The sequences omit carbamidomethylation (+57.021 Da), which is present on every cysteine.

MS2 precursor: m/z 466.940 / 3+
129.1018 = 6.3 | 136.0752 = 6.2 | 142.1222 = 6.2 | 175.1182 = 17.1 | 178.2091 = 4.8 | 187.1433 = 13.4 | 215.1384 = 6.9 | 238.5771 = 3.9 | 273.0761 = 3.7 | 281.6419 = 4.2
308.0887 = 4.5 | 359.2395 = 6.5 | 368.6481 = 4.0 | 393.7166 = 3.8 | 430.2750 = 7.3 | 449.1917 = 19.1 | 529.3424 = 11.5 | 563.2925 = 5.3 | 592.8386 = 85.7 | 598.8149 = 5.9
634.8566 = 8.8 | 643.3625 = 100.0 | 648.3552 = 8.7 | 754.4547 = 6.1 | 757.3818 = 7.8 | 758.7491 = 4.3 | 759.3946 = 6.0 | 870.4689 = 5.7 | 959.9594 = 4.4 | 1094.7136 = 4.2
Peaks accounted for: y1 = 175.1182, a2 = 187.1433, b2 = 215.1384, y3 = 359.2395, y4 = 430.2750, y5 = 529.3424, y11++ = 592.8386, y12++ = 643.3625, y7 = 759.3946, b8 = 870.4689
Peptide call: ITGVRIDDVAAIR
Confidence: 99%
Backbone bonds with an ion: 7 of 12; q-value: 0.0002; From protein: Bbc-1 (MSMEI_1315, I7FFZ0); Location: 249-261; Protein's organism: Mycolicibacterium smegmatis; Order taken from the database: G3-I6, A11-I12

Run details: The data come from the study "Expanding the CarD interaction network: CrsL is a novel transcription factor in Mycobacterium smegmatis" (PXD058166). The sample was taken from Mycolicibacterium smegmatis. Conditions of this sample: material: cells; genotype: wild type (untagged); time: stationary phase (24 h); medium: Middlebrook 7H9 with 0.2% glycerol and 0.05% Tween 80; extract: anti-FLAG immunoprecipitation eluate. Proteins were digested with trypsin. Instrument = Orbitrap Fusion Lumos; fragmentation = HCD.